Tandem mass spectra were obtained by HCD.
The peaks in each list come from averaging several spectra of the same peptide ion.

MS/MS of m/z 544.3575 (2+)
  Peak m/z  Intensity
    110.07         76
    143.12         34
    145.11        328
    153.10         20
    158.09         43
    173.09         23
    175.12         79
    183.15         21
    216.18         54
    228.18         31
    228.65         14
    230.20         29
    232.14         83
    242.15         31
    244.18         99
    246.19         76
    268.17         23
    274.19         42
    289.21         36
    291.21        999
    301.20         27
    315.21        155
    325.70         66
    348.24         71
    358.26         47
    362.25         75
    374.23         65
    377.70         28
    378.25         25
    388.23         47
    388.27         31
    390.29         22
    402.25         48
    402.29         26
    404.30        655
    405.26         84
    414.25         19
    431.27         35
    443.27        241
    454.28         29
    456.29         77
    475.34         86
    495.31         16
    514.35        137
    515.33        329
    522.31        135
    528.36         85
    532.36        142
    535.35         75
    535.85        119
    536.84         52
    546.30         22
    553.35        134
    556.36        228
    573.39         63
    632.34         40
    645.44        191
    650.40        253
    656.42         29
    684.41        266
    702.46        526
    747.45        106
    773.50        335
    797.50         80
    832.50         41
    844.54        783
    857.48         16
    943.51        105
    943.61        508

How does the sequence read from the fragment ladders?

Neutral mass 1086.700 Da (precursor m/z 544.3575, 2+).

From a start of water plus a proton (19.018), the y ions read from the C-terminal end:
y1 291.21: +272.19 = K(+144.10)
y2 404.30: +113.09 = L/I
y3 532.36: +128.06 = Q
y4 645.44: +113.08 = L/I
y5 702.46: +57.02 = G
y6 773.50: +71.04 = A
y7 844.54: +71.04 = A
The gap from the last y ion to the whole peptide (MH+) is 243.17, which corresponds to V with the terminal +144.10

b series, read from the N-terminus, starting from a proton (1.007):
b1 244.18: +243.17 = V with the terminal +144.10
b2 315.21: +71.03 = A
b(n) 443.27: +128.06 = perhaps Q, or A + G (order unknown)
b(n) 556.36: +113.09 = L/I
b(n) 684.41: +128.05 = Q
b(n) 797.50: +113.09 = L/I
Difference between MH+ less water and the last b ion: 272.20 = K(+144.10)

[+144.1021]-VAAGLQIK[+144.1021], calculated mass 1086.700 Da, is the peptide that was matched. The ladders do not distinguish L from I.

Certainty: very high
Matched peaks: 291.21 is y1 | 404.30 is y2 | 532.36 is y3 | 645.44 is y4 | 702.46 is y5 | 773.50 is y6 | 844.54 is y7 | 244.18 is b1 | 315.21 is b2 | 443.27 is b4 | 556.36 is b5 | 684.41 is b6 | 797.50 is b7 | 274.19 is y1-NH3 | 514.35 is y3-H2O | 515.33 is y3-NH3 | 216.18 is a1 | 358.26 is a3 | 528.36 is a5 | 656.42 is a6 | 535.35 is prec-H2O²⁺ | 535.85 is prec-NH3²⁺ | 242.15 is internal-LQ | 145.11 is tag ion